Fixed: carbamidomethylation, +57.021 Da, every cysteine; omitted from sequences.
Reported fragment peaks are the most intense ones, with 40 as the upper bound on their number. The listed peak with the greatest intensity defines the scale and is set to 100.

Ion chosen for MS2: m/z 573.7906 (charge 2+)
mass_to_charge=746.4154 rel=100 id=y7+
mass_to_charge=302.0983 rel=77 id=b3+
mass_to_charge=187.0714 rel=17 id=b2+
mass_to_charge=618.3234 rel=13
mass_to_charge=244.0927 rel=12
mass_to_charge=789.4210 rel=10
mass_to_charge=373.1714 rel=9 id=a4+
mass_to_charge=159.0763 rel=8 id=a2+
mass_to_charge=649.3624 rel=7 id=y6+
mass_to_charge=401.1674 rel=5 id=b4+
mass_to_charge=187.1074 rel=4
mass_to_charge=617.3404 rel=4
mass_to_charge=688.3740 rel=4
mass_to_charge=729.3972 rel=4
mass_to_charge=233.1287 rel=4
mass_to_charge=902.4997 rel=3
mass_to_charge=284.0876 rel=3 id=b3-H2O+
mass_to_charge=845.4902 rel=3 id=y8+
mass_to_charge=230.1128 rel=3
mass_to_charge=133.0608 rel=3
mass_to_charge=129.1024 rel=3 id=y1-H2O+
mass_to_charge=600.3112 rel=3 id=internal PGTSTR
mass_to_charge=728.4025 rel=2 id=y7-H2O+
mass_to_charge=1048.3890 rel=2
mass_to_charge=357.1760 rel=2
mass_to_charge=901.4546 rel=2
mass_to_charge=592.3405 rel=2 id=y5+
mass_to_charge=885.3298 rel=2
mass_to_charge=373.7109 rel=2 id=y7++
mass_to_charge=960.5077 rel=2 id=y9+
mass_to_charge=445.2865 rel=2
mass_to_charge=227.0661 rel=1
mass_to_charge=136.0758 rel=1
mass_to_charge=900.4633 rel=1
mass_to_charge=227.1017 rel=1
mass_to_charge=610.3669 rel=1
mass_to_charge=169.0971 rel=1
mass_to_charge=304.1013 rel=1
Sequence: DADVPGTSTRK [high]
Precursor error: -0.9 ppm; Matched intensity: 74%; Backbone bonds with an ion: 5 of 10; Species: Homo sapiens; Neutral mass: 1145.567 Da; Order not shown by the fragments: D1-A2, T7-K11

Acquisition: The sample analysed here came from Homo sapiens. The sample: strain: HEK293T; material: cells; method: Q Exactive, data-dependent MS/MS. The sample was digested using trypsin. Method used for fragmentation: HCD.